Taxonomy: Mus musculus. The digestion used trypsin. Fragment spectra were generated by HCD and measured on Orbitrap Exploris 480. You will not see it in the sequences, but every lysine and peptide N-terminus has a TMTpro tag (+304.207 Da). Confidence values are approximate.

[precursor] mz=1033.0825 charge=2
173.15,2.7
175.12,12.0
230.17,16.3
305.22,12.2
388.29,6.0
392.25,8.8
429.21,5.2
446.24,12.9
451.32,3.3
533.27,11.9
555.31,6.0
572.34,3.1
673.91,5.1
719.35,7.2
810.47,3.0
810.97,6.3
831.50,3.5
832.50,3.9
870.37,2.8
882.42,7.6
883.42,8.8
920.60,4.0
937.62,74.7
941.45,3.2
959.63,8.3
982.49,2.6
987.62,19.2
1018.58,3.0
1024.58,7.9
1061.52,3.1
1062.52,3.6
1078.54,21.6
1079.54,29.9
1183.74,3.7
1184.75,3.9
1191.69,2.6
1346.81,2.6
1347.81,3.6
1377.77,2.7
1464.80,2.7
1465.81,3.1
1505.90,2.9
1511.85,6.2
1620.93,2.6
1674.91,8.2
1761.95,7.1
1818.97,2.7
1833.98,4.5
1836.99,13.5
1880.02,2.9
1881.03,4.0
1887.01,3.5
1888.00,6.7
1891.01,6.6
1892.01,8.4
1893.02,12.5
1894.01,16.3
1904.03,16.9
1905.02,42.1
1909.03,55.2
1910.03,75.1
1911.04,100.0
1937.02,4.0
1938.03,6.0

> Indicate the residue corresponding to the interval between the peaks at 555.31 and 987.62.
The step is 432.31; lysine (K) with a TMTpro tag has residue mass 432.30 and matches it.

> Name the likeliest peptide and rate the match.
SYKPVYWSPSSR
P(correct): 0.99

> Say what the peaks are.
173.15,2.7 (unassigned)
175.12,12.0 (y1)
230.17,16.3 (unassigned)
305.22,12.2 (tag ion)
388.29,6.0 (unassigned)
392.25,8.8 (b1)
429.21,5.2 (y4-17)
446.24,12.9 (y4)
451.32,3.3 (unassigned)
533.27,11.9 (y5)
555.31,6.0 (b2)
572.34,3.1 (unassigned)
673.91,5.1 (b6^2+)
719.35,7.2 (y6)
810.47,3.0 (b8^2+)
810.97,6.3 (unassigned)
831.50,3.5 (unassigned)
832.50,3.9 (unassigned)
870.37,2.8 (unassigned)
882.42,7.6 (y7)
883.42,8.8 (unassigned)
920.60,4.0 (unassigned)
937.62,74.7 (unassigned)
941.45,3.2 (unassigned)
959.63,8.3 (a3)
982.49,2.6 (unassigned)
987.62,19.2 (b3)
1018.58,3.0 (unassigned)
1024.58,7.9 (p-17^2+)
1061.52,3.1 (y9-17)
1062.52,3.6 (y9-17 M+1)
1078.54,21.6 (y9)
1079.54,29.9 (unassigned)
1183.74,3.7 (b5)
1184.75,3.9 (b5 M+1)
1191.69,2.6 (unassigned)
1346.81,2.6 (b6)
1347.81,3.6 (b6 M+1)
1377.77,2.7 (unassigned)
1464.80,2.7 (unassigned)
1465.81,3.1 (unassigned)
1505.90,2.9 (unassigned)
1511.85,6.2 (unassigned)
1620.93,2.6 (unassigned)
1674.91,8.2 (unassigned)
1761.95,7.1 (unassigned)
1818.97,2.7 (unassigned)
1833.98,4.5 (unassigned)
1836.99,13.5 (unassigned)
1880.02,2.9 (unassigned)
1881.03,4.0 (unassigned)
1887.01,3.5 (unassigned)
1888.00,6.7 (unassigned)
1891.01,6.6 (unassigned)
1892.01,8.4 (unassigned)
1893.02,12.5 (unassigned)
1894.01,16.3 (unassigned)
1904.03,16.9 (unassigned)
1905.02,42.1 (unassigned)
1909.03,55.2 (unassigned)
1910.03,75.1 (unassigned)
1911.04,100.0 (unassigned)
1937.02,4.0 (unassigned)
1938.03,6.0 (unassigned)